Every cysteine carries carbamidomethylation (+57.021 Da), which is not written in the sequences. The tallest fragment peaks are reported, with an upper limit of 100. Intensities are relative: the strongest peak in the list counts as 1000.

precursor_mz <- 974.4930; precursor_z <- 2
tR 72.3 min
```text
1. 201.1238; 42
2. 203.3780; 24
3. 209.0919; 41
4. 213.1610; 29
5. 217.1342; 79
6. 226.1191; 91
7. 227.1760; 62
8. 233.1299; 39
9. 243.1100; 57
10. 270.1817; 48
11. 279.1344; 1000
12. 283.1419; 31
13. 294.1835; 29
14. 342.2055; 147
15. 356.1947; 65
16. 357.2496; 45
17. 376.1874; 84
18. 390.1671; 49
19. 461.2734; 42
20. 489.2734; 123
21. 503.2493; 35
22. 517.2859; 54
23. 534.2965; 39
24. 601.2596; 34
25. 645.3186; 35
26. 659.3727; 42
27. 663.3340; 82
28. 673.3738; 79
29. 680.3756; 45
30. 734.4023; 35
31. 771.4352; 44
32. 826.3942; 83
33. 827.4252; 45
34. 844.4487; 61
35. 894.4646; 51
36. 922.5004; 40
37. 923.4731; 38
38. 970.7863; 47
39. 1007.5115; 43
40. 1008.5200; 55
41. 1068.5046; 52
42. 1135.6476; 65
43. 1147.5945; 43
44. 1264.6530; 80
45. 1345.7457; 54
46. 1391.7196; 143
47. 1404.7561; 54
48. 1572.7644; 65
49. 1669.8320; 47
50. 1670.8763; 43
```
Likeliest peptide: ILDFINQYKEYLEPY 0.99
Modifications: none; Precursor mass error: +2.5 ppm; Bonds covered: 7 of 14; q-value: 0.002; Protein: Arylphorin-like (LOC113516215, A0ABM3N0F0); Location: 435-449; Species: Galleria mellonella; Measured neutral mass: 1946.971 Da; Termini: one end was not made by the enzyme
Annotation: 227.1760 [b2] | 243.1100 [internal-NQ] | 279.1344 [y2] | 342.2055 [b3] | 356.1947 [internal-INQ] | 376.1874 [internal-LDF] | 390.1671 [y3-18] | 461.2734 [a4] | 489.2734 [b4] | 503.2493 [y4-18] | 827.4252 [b7-17] | 844.4487 [b7] | 1007.5115 [b8] | 1008.5200 [b8 M+1] | 1264.6530 [b10] | 1669.8320 [b13]

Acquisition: The material is from Galleria mellonella. The study asks whether wax worm (Galleria mellonella larva) saliva and its enzymes oxidize and depolymerize polyethylene. Saliva proteins were profiled by shotgun proteomics, and fractions from size exclusion and ion exchange chromatography were analysed to narrow down candidate oxidases. The sample: material: saliva; time: larva; medium: beeswax. The proteins underwent trypsin digestion. Acquisition instrument: Q Exactive HF.